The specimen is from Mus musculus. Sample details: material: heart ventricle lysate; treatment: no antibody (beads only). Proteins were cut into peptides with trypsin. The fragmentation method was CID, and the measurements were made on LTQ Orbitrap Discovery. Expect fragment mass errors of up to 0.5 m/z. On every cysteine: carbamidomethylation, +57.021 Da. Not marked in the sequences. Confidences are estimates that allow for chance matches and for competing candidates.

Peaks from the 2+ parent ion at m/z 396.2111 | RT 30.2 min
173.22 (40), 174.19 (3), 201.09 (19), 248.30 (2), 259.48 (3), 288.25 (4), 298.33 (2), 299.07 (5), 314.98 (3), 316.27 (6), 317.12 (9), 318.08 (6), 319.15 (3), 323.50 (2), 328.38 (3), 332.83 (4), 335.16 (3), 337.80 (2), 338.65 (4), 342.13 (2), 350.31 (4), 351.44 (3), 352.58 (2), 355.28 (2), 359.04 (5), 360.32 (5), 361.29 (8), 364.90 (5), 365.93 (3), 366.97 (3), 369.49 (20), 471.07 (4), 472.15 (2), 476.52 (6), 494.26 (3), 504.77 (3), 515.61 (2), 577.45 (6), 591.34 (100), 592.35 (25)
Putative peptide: SLN(deam)DITK
ID confidence: 98%
PTMs: deamidation on N3 | Molecular formula: C33H58N8O14 | Theoretical neutral mass: 790.4072 Da | Cleavages seen: 4 of 6 | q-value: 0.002 | Species: Mus musculus | Observed mass: 790.408 Da
Fragment assignments: a2 (173.22), b2 (201.09), y2 (248.30), a3 (288.25), b3-17 (299.07), b3 (316.27), y3 (361.29), y5 (591.34), y5 iso1 (592.35)